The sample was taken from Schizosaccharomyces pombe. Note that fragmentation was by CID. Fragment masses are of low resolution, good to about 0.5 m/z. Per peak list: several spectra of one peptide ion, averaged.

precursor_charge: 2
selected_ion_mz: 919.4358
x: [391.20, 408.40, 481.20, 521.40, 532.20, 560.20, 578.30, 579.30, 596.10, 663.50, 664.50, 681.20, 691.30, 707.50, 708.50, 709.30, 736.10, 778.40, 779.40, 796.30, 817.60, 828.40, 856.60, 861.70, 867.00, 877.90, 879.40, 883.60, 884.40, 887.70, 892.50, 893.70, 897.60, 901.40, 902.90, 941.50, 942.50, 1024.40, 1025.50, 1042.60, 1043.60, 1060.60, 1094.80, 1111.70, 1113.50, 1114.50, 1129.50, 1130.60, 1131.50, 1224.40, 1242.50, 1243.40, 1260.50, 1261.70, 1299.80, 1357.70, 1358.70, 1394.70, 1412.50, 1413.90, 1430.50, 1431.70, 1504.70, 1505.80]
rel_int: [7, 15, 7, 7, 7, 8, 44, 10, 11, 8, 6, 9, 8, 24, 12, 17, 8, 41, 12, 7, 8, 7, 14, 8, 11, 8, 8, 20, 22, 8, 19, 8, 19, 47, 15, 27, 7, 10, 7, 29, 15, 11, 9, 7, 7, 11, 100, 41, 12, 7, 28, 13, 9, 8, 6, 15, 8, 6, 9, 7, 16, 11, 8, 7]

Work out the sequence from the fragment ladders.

The 2+ precursor ion, m/z 919.4358, has neutral mass 1836.857 Da.

y series, reading in from the C-terminus, initial value water plus a proton (19.018):
y 408.40: +389.38 = an unread stretch
y 521.40: +113.00 = L/I
y 578.30: +56.90 = G
y 707.50: +129.20 = E
y 778.40: +70.90 = A
y 941.50: +163.10 = Y
y 1042.60: +101.10 = T
y 1129.50: +86.90 = S
y 1357.70: +228.20 = a gap that could be D + L/I, or E + V, or M + P, or N + N
y 1504.70: +147.00 = F
Going from the last y ion to the whole peptide (MH+): 333.16 = a gap that could be F + W, or M(+15.99) + W

b ions in order from the N-terminus, measured from a proton (1.007):
b 481.20: +480.19 = an unread stretch
b 596.10: +114.90 = D
b 709.30: +113.20 = L/I
b 796.30: +87.00 = S
b 897.60: +101.30 = T
b 1060.60: +163.00 = Y
b 1260.50: +199.90 = a gap that could be A + E, or C + P, or L/I + S, or T + V
b 1430.50: +170.00 = a gap that could be A + V, or G + L/I
Last b ion to MH+ minus water: 389.35 = an unread stretch

These steps get as far as <333.16>FDLSTYAEGL<389.38>, leaving the gaps open. Any L could be I.

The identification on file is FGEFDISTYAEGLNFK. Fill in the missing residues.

333.16 Da is FGE, whose residues add up to 333.132.
389.38 Da is NFK, whose residues add up to 389.206.
Whole peptide: calculated 1836.857 Da, measured 1836.857.

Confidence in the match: 99%
Labelled peaks: 391.20 is y3-NH3; 408.40 is y3; 481.20 is b4; 521.40 is y4; 560.20 is y5-H2O; 578.30 is y5; 579.30 is y5 M+1; 596.10 is b5; 681.20 is a6; 691.30 is b6-H2O; 707.50 is y6; 708.50 is y6 M+1; 709.30 is b6; 778.40 is y7; 779.40 is y7 M+1; 796.30 is b7; 817.60 is y14++; 879.40 is b8-H2O; 897.60 is b8; 941.50 is y8; 942.50 is y8 M+1; 1042.60 is y9; 1043.60 is y9 M+1; 1060.60 is b9; 1111.70 is y10-H2O; 1113.50 is b10-H2O; 1129.50 is y10; 1130.60 is y10 M+1; 1242.50 is y11 or b11-H2O; 1260.50 is b11; 1261.70 is b11 M+1; 1357.70 is y12; 1358.70 is y12 M+1; 1412.50 is b13-H2O; 1430.50 is b13; 1431.70 is b13 M+1; 1504.70 is y13; 1505.80 is y13 M+1